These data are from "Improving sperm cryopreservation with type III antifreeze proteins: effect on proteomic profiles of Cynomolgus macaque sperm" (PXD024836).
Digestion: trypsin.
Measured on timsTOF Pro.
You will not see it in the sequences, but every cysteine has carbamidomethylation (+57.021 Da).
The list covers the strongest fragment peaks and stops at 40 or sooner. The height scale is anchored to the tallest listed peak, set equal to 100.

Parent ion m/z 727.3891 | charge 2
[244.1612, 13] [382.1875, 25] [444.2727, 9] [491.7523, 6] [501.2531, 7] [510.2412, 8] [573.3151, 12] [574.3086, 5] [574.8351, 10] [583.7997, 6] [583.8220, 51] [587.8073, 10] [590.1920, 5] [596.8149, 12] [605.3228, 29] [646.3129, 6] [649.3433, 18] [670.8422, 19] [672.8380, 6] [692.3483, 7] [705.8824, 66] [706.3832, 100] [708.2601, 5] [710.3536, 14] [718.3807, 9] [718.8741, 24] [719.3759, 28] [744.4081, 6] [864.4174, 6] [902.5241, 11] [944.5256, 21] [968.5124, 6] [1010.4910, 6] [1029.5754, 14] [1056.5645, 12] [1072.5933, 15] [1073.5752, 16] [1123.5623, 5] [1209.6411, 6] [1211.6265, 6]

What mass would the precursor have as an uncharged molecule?
From (m/z − 1.00728) × 2 we get 1452.764 Da.

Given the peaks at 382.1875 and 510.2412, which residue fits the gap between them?
The peaks are 128.0537 apart, matching glutamine (Q) with residue mass 128.0586.

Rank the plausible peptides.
{"IMHQTVK[Carbamyl]ELSPK": "90%"}

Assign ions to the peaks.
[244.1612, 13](y2) [382.1875, 25](b3) [444.2727, 9](y4) [491.7523, 6](unassigned) [501.2531, 7](unassigned) [510.2412, 8](b4) [573.3151, 12](y5) [574.3086, 5](unassigned) [574.8351, 10](unassigned) [583.7997, 6](unassigned) [583.8220, 51](unassigned) [587.8073, 10](unassigned) [590.1920, 5](unassigned) [596.8149, 12](y10-17^2+) [605.3228, 29](y10^2+) [646.3129, 6](unassigned) [649.3433, 18](unassigned) [670.8422, 19](y11^2+) [672.8380, 6](unassigned) [692.3483, 7](b6-18) [705.8824, 66](unassigned) [706.3832, 100](unassigned) [708.2601, 5](unassigned) [710.3536, 14](b6) [718.3807, 9](p-18^2+) [718.8741, 24](p-17^2+) [719.3759, 28](p-17^2+ isotope) [744.4081, 6](y6) [864.4174, 6](b7-17) [902.5241, 11](unassigned) [944.5256, 21](y8) [968.5124, 6](unassigned) [1010.4910, 6](b8) [1029.5754, 14](unassigned) [1056.5645, 12](unassigned) [1072.5933, 15](unassigned) [1073.5752, 16](unassigned) [1123.5623, 5](unassigned) [1209.6411, 6](y10) [1211.6265, 6](unassigned)

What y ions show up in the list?
y2, y4, y5, y6, y8, y10 and y11.

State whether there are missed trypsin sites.
Zero.